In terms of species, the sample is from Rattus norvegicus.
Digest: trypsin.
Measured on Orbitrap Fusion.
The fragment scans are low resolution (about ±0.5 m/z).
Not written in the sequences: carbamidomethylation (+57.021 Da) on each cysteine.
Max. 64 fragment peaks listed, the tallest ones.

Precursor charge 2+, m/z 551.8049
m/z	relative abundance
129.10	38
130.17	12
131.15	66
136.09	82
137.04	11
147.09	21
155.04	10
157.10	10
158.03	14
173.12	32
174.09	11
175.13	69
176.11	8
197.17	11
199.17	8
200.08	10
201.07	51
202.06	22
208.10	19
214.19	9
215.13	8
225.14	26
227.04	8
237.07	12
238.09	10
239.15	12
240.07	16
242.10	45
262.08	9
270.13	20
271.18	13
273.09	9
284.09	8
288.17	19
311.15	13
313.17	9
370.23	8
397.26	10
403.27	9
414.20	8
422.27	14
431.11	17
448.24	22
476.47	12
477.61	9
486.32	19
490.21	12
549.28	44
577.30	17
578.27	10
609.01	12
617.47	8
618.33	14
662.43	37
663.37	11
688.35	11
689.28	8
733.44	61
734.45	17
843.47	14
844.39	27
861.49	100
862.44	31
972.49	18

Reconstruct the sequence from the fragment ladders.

Charge 2+ and m/z 551.8049 put the neutral mass of the precursor at 1101.595 Da.

Reading from the C-terminal end, the y series starts at water plus a proton (19.018):
y1 175.13: +156.11 = R
y2 288.17: +113.04 = L/I
y3 448.24: +160.07 = C(+57.02)
y4 549.28: +101.04 = T
y5 662.43: +113.15 = L/I
y6 733.44: +71.01 = A
y7 861.49: +128.05 = K/Q
Final y -> MH+: 241.11 = a gap that may be K/Q + L/I (this step gives no order)

Take a proton (1.007) as the start and read the b series from the N-terminus:
b2 242.10: +241.09 = a gap that may be K/Q + L/I (this step gives no order)
b3 370.23: +128.13 = K/Q

The steps fix (241.09 Da)(K/Q)ALTCLR, where a mass stands for residues that they leave open. L = Leu or Ile.

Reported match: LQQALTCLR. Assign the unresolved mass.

241.09: LQ, 241.143 by calculation
The whole peptide comes to 1101.596 Da, against 1101.595 measured.

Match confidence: 99%
Peak assignments:
m/z 157.10: y1-H2O
m/z 175.13: y1
m/z 214.19: a2
m/z 225.14: b2-NH3
m/z 242.10: b2
m/z 270.13: y2-H2O
m/z 288.17: y2
m/z 370.23: b3
m/z 448.24: y3
m/z 549.28: y4
m/z 662.43: y5
m/z 663.37: y5 isotope
m/z 733.44: y6
m/z 734.45: y6 isotope
m/z 843.47: y7-H2O
m/z 861.49: y7
m/z 862.44: y7 isotope
m/z 972.49: y8-NH3